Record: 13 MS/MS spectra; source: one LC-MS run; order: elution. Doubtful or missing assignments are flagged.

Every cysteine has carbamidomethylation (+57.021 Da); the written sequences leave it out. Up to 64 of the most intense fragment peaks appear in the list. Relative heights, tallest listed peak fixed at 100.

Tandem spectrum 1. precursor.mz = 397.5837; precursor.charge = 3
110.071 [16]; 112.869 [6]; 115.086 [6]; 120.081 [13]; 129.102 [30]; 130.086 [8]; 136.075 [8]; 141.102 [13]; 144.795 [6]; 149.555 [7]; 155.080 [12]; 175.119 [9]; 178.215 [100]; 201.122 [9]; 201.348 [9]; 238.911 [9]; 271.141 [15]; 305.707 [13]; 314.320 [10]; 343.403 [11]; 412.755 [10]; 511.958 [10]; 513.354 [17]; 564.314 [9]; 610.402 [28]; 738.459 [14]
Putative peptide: LK(gg)PGAPLRPK (very likely, 90%)
Fragment assignments: 129.102 is y1-18; 610.402 is y5; 513.354 is y4; 738.459 is y7; 305.707 is y5(2+); 564.314 is b5-17; 130.086 is y1-17

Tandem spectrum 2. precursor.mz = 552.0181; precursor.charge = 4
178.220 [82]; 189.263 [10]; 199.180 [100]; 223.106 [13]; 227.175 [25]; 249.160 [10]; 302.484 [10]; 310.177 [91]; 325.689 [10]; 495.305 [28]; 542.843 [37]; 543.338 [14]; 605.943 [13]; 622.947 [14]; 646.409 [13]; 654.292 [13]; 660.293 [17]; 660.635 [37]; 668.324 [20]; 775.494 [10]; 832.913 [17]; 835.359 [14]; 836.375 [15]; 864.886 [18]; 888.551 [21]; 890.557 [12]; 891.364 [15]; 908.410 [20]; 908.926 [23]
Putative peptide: LIYSGK(gg)QM(ox)NDEKTAADYK (toss-up, 55%); or LIYSGKQM(ox)NDEK(gg)TAADYK (long shot, 35%)
Too few site-determining ions to place the modification firmly.
Fragment assignments (best match): 199.180 is a2; 310.177 is y2; 227.175 is b2; 908.410 is y15(2+); 668.324 is y6; 864.886 is y14(2+); 660.293 is y16(3+); 836.375 is y13(2+); 605.943 is y15(3+)

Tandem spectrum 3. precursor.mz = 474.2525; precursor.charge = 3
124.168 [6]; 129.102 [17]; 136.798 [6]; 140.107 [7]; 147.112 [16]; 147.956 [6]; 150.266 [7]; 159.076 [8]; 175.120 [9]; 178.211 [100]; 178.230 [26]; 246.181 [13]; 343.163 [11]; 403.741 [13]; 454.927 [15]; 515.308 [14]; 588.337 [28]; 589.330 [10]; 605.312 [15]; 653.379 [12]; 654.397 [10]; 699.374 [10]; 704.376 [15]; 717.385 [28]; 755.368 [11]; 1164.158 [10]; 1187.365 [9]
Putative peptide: FK(gg)ASGVEGADVVK (very likely, 90%)
Fragment assignments: 588.337 is y6; 717.385 is y7; 129.102 is y1-18; 147.112 is y1; 704.376 is b6; 605.312 is b5; 246.181 is y2; 343.163 is int. GVEG; 699.374 is y7-18

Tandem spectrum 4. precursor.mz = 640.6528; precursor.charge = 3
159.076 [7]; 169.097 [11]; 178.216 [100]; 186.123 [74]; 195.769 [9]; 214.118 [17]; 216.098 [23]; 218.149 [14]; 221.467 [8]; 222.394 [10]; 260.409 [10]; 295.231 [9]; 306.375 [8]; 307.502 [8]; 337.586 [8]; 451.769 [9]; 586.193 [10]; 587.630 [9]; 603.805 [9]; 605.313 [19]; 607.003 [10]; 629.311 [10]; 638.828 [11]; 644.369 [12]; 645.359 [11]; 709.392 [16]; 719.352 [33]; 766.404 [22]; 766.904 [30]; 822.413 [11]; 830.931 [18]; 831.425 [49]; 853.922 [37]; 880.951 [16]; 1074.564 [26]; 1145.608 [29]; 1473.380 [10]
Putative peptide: NVSQSQMAK(gg)LNQQMAK (very likely, 90%)
Fragment assignments: 186.123 is a2; 853.922 is y14(2+); 719.352 is y6; 1145.608 is y9; 1074.564 is y8; 605.313 is y5; 214.118 is b2; 218.149 is y2; 638.828 is y10(2+)

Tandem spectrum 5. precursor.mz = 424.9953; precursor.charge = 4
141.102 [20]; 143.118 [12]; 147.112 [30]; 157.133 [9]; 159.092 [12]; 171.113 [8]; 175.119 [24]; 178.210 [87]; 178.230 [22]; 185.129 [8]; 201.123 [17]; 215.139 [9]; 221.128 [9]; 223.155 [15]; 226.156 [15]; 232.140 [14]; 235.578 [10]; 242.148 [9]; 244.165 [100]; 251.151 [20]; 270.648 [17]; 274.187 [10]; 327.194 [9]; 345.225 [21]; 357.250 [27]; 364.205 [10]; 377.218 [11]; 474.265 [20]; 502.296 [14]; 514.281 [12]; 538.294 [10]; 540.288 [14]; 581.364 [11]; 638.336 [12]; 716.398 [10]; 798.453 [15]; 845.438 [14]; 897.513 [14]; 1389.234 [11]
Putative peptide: KIDQK(gg)AVDSQILPK (toss-up, 60%); or K(gg)IDQKAVDSQILPK (long shot, 30%)
Too few site-determining ions to place the modification firmly.
Fragment assignments (best match): 244.165 is y2; 147.112 is y1; 357.250 is y3; 226.156 is y2-18; 798.453 is b6; 897.513 is b7; 581.364 is y5-17; 364.205 is b5(2+)

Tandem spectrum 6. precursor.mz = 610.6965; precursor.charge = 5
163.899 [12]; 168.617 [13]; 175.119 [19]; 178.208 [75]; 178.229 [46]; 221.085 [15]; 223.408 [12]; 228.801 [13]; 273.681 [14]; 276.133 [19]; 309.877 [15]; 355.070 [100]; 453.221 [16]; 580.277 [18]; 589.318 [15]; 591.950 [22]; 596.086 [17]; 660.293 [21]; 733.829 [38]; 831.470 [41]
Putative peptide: QK(gg)GFHPHSKDPPLFCSCSHVTVVDR (long shot, 30%); or QKGFHPHSK(gg)DPPLFCSCSHVTVVDR (long shot, 30%)
Too few site-determining ions to place the modification firmly.
Fragment assignments (best match): 733.829 is y12(2+); 591.950 is y15(3+); 660.293 is y11(2+); 175.119 is y1; 580.277 is y10(2+)

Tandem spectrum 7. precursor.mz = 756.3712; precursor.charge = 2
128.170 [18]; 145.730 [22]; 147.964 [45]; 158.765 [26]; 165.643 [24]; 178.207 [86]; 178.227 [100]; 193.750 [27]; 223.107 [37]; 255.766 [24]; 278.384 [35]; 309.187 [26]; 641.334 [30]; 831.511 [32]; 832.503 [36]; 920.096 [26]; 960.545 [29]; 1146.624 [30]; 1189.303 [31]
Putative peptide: SYDDAESLK(gg)TLR (very likely, 90%)
Fragment assignments: 223.107 is a2; 831.511 is y6; 1146.624 is y9; 960.545 is y7

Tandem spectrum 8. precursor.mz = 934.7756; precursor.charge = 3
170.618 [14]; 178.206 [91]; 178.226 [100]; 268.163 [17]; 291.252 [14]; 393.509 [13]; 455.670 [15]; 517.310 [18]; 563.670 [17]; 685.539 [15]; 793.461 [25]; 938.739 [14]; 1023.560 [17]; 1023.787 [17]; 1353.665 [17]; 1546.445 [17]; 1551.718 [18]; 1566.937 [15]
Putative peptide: VSVMGTDQSESINTSNETEYLK(gg)QK (toss-up, 60%)
Fragment assignments: 793.461 is y5; 517.310 is y3; 1551.718 is y12-17; 1023.560 is y7; 268.163 is b3-18; 1353.665 is y10

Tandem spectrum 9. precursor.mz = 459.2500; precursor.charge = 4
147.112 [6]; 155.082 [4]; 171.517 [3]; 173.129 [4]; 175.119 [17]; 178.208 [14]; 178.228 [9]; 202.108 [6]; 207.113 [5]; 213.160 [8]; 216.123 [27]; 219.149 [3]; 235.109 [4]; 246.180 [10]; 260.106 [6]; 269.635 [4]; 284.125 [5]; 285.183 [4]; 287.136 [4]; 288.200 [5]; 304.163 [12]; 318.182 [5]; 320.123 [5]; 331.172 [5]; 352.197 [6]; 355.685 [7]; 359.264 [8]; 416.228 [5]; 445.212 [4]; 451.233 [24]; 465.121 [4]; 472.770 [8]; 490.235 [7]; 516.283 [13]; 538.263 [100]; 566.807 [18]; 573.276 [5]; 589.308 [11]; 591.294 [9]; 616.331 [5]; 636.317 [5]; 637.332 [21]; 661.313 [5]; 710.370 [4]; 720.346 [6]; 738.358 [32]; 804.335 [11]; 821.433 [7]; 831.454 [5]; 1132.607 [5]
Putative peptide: IGDFGLVTSLK(gg)NDGKR (likely, 70%); or IGDFGLVTSLKNDGK(gg)R (long shot, 25%)
Too few site-determining ions to place the modification firmly.
Fragment assignments (best match): 566.807 is y9(2+); 175.119 is y1; 516.283 is y8(2+); 589.308 is y5; 472.770 is y7(2+); 821.433 is b15-18(2+); 490.235 is b5; 831.454 is y6; 318.182 is int. FGL; 1132.607 is y9; 416.228 is y6(2+); 616.331 is y10(2+); 320.123 is int. GDF

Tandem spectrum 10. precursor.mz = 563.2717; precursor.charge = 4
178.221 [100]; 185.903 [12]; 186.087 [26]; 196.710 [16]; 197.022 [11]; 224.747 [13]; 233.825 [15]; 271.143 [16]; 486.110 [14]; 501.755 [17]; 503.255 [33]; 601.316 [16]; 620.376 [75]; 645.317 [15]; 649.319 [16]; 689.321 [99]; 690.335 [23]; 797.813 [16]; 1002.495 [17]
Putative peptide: NGDLDEVKDYVAK(gg)GEDVNR (toss-up, 60%)
Fragment assignments: 689.321 is y6; 503.255 is y4; 690.335 is y11(2+); 1002.495 is y8; 501.755 is y8(2+)

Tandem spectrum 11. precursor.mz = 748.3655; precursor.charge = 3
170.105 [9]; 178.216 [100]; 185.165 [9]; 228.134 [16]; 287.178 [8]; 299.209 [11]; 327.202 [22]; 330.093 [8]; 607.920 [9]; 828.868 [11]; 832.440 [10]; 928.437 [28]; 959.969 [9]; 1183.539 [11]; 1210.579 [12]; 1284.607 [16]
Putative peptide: GGLVLFSANSNSSCMELSK(gg)K (toss-up, 55%); or GGLVLFSANSNSSCMELSKK(gg) (long shot, 5%)
Too few site-determining ions to place the modification firmly.
Fragment assignments (best match): 327.202 is b4; 228.134 is b3; 299.209 is a4; 828.868 is y14(2+); 1183.539 is y9

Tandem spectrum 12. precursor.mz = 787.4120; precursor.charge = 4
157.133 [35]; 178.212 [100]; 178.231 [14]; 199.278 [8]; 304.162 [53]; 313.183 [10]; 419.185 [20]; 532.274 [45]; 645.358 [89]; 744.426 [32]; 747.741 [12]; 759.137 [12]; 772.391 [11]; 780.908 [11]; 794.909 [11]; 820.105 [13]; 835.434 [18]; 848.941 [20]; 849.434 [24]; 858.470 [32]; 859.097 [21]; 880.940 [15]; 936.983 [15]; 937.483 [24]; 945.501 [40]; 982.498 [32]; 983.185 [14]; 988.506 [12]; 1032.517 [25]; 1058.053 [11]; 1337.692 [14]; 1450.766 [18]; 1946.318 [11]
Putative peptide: AIQFLHQDSPSLIHGDIK(gg)SSNVLLDER (very likely, 90%)
Fragment assignments: 645.358 is y5; 304.162 is y2; 532.274 is y4; 945.501 is y8; 157.133 is a2; 858.470 is y7; 744.426 is y6; 937.483 is b17(2+) M+1; 848.941 is y14(2+); 419.185 is y3; 1450.766 is b13; 936.983 is b17(2+); 1337.692 is b12; 1058.053 is b18(2+); 313.183 is b3

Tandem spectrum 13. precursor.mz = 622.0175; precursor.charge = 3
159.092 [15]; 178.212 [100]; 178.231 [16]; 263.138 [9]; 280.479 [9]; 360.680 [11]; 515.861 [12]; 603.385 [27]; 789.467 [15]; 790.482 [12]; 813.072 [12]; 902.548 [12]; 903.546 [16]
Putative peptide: NETYVLK(gg)LWPLFVK (toss-up, 60%)
Fragment assignments: 603.385 is y5; 159.092 is imm(W); 789.467 is y6; 902.548 is y7

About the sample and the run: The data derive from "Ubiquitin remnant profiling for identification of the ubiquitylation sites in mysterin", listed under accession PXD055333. Organism of origin: Homo sapiens. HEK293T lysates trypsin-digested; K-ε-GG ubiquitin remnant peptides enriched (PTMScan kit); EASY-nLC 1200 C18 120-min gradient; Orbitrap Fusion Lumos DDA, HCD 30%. Conditions of this sample: strain: HEK293T; material: cells; genotype: mysterin RING finger and ATPase mutant (H4014N/K2426A/K2775A) overexpression; extract: K-ε-GG ubiquitin remnant peptide enrichment. Proteins were digested with trypsin. Spectra were recorded on Orbitrap Fusion Lumos using HCD fragmentation.